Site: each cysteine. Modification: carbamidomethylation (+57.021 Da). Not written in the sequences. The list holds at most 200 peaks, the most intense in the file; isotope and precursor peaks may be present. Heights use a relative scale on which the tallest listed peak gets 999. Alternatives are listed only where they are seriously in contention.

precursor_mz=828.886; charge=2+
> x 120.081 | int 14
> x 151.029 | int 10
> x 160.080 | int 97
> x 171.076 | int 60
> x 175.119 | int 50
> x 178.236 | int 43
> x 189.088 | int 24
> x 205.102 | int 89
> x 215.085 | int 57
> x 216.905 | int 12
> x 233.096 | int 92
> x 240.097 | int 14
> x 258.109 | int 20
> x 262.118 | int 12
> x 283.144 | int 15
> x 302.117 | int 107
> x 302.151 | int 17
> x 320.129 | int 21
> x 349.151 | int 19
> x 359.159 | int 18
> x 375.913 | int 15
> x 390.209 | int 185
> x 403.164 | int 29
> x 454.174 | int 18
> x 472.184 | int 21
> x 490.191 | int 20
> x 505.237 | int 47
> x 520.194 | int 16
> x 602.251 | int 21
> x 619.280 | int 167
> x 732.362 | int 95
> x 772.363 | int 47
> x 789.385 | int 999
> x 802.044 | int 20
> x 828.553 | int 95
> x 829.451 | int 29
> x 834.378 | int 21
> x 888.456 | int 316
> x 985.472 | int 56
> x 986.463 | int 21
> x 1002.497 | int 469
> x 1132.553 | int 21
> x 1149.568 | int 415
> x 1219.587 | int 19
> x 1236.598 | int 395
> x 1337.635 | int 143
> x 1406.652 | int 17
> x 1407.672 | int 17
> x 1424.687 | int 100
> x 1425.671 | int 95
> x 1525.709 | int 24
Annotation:
175.119 → y1 +R
390.209 → y3 +NT
505.237 → y4 +D
619.280 → y5 +N
732.362 → y6 +L
789.385 → y7 +G
888.456 → y8 +V
1002.497 → y9 +N
1149.568 → y10 +F
1236.598 → y11 +S
1337.635 → y12 +T
1424.687 → y13 +S
233.096 → b2 +MT
320.129 → b3 +S
602.251 → y5-17
772.363 → y7-17
985.472 → y9-17
215.085 → b2-18
302.117 → b3-18
403.164 → b4-18
205.102 → a2
171.076 → int. TS-18
189.088 → int. TS
262.118 → int. FN
349.151 → int. SFN
120.081 → imm F
Best candidate: MTSTSFNVGLNDNTR
Estimated probability: 99%
Mods: none
Formula: C67H109N21O26S
Theoretical neutral mass: 1655.7573 Da
Matched intensity: 85%
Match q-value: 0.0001
Species: Trichoplusia ni

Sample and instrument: Species in the dataset: Spodoptera frugiperda and Trichoplusia ni. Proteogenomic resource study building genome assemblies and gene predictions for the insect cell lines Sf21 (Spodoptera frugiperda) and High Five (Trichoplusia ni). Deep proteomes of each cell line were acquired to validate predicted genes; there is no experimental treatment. Conditions of this sample: strain: High Five; material: cells; extract: tryptic peptides, high pH reversed-phase prefractionated; method: MaxQuant Andromeda peak list, HCD FTMS. Proteins were digested with trypsin. The software merged each recognised isotope cluster into one peak at charge 1.